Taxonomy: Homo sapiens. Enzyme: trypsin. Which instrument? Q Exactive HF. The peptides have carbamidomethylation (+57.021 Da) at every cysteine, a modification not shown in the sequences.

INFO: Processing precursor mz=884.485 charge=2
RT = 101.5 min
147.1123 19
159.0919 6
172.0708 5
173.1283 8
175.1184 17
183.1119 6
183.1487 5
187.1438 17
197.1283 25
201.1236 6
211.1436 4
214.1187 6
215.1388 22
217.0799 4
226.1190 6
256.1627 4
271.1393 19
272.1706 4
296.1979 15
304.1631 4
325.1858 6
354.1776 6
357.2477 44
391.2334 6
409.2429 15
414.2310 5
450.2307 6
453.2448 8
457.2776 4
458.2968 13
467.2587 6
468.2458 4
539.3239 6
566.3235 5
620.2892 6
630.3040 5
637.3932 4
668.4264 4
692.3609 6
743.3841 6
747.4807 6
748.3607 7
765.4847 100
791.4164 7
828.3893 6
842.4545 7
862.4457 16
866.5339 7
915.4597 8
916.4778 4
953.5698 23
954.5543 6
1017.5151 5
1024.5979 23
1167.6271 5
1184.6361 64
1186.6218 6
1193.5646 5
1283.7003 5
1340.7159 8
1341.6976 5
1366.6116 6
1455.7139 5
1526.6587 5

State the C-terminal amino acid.
That is lysine (K).

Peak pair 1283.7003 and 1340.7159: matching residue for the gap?
Gap of 57.0156 observed, consistent with residue mass 57.0215 for glycine (G).

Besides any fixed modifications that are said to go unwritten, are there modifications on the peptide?
None.

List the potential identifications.
LTVNGVCASTPPLTPIK - near certain

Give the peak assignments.
147.11 y1 +K, 357.25 y3 +PI, 458.30 y4 +T, 668.43 y6 +PL, 765.48 y7 +P, 866.53 y8 +T, 953.57 y9 +S, 1024.60 y10 +A, 1184.64 y11 +C, 1283.70 y12 +V, 1340.72 y13 +G, 215.14 b2 +LT, 747.48 y7-H2O, 197.13 b2-H2O, 296.20 b3-H2O, 467.26 b5-H2O, 468.25 b5-NH3, 566.32 b6-H2O, 187.14 a2, 172.07 int NG, 173.13 int TV-CO, 183.11 int TV-H2O, 183.15 int PL-CO, 201.12 int TV, 211.14 int PL, 214.12 int VN, 271.14 int VNG, 409.24 int TPPL

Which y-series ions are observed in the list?
y1, y3, y4, y6, y7, y8, y9, y10, y11, y12 and y13.